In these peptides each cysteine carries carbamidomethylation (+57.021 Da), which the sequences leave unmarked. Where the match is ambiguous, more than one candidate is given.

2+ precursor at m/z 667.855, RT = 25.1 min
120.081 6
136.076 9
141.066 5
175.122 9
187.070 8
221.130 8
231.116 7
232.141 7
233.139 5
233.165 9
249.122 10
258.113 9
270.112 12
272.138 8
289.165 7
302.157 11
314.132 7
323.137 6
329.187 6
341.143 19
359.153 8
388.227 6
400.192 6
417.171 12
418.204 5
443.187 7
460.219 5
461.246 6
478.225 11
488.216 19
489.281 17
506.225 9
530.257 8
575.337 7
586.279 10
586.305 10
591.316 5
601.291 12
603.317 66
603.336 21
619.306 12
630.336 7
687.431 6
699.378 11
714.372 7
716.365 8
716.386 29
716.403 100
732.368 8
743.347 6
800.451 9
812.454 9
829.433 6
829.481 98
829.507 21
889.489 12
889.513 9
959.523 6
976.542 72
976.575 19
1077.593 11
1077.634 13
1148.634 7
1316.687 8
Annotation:
mz,ion
175.122,y_1 +R
289.165,y_2 +N
388.227,y_3 +V
489.281,y_4 +T
603.317,y_5 +N
716.403,y_6 +L
829.481,y_7 +I
976.542,y_8 +F
1077.593,y_9 +T
1148.634,y_10 +A
187.070,b_2 +AD
258.113,b_3 +A
359.153,b_4 +T
506.225,b_5 +F
619.306,b_6 +I
272.138,y_2-17
586.305,y_5-17
699.378,y_6-17
812.454,y_7-17
959.523,y_8-17
341.143,b_4-18
488.216,b_5-18
601.291,b_6-18
714.372,b_7-18
478.225,a_5
249.122,internal TF
120.081,Imm-F
Ranked matches:
1. ADATFILNTVNR | 99%
Calculated monoisotopic mass: 1333.6990 Da
Matched intensity: 62%
Neutral mass: 1333.695 Da

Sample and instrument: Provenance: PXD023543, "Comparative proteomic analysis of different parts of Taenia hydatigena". The specimen is from Taenia hydatigena. The study compares the proteomes of two parts of the larval cyst (Cysticercus tenuicollis) of the canine tapeworm Taenia hydatigena: the scolex (CS) and the cyst without the scolex (CWS). The cysts were collected from the mesentery of slaughtered sheep and profiled by label-free LC-MS/MS, with selected proteins validated by Western blotting. The digestion used trypsin. Data were collected on TripleTOF 5600.